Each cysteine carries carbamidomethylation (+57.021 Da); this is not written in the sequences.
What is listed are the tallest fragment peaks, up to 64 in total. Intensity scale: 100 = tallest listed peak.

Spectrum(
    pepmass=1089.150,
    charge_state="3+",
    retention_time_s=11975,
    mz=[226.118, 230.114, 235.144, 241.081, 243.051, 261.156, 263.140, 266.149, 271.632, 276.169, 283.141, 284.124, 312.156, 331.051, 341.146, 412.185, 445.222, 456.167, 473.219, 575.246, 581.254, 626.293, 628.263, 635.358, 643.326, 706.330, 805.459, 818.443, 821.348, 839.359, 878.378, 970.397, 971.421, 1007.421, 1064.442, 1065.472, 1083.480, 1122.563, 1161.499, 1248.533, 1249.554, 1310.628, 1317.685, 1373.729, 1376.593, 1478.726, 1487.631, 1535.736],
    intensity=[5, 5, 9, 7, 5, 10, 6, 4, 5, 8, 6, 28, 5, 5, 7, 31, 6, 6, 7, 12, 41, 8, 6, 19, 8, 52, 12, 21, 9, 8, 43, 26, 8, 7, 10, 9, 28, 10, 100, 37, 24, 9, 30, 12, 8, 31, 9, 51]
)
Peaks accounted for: 276.169: y2+ +TR, 706.330: y6+, 821.348: y7+ +D, 878.378: y8+ +G, 1007.421: y9+ +E, 1064.442: y10+ +G, 1161.499: y11+ +P, 581.254: y11++, 1248.533: y12+ +S, 1376.593: y13+ +Q, 263.140: b2+ +VY, 1487.631: y14-H2O+, 1083.480: b9-H2O+, 235.144: a2+, 284.124: internal PGE, 341.146: internal PGEG, 412.185: internal PGEQ, 575.246: internal PGEQY
What it could be:
1. VYPGEQYTYMLLATEEQSPGEGDGNCVTR isolated at M+1 (likely, 75%)
2. VYPGEQ[Deamidated]YTYMLLATEEQSPGEGDGNCVTR (unlikely, 10%)
3. none of these (unlikely, 15%)
Deamidation and a 13C precursor both add about 1 Da.
Protein: Ceruloplasmin (CP, P00450); Protein positions: 149-177; Organism: Homo sapiens; Observed mass: 3264.428 Da (M+1 peak)

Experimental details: Taxonomy: Homo sapiens. Conditions of this sample: material: colon mucosa biopsy (sigmoid); clinical group: ulcerative colitis (non-inflamed tissue); method: nanoLC C18, Q Exactive Plus, positive DDA, label-free. The proteins were cleaved with trypsin. Fragmentation method: HCD.